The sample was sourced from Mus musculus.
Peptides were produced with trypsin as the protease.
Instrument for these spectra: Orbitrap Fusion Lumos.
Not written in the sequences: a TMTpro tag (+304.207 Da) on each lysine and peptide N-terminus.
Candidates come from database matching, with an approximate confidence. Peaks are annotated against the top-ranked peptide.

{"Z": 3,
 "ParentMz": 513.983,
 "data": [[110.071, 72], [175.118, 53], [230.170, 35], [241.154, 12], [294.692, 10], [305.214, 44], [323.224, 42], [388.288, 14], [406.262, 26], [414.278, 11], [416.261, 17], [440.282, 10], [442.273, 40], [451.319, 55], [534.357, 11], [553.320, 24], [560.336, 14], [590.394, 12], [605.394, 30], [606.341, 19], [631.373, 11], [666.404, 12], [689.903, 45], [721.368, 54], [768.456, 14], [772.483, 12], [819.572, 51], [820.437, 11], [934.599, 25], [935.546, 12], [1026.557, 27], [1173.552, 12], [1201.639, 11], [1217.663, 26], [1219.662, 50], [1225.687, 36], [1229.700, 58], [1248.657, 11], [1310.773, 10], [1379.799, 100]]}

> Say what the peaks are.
{"y1": 175.118, "cleaved tag": 305.214, "y2-NH3": 590.394, "b3": 606.341, "b4": 721.368, "y4": 819.572, "b5": 820.437, "y5": 934.599}

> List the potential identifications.
SVDDVIKR [high, 99%]

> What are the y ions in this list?
y1, y4 and y5.

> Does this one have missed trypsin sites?
The count is 1, after K7.

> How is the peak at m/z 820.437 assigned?
The ion b5 accounts for m/z 820.437: the first 5 residues (SVDDV), charge 1+.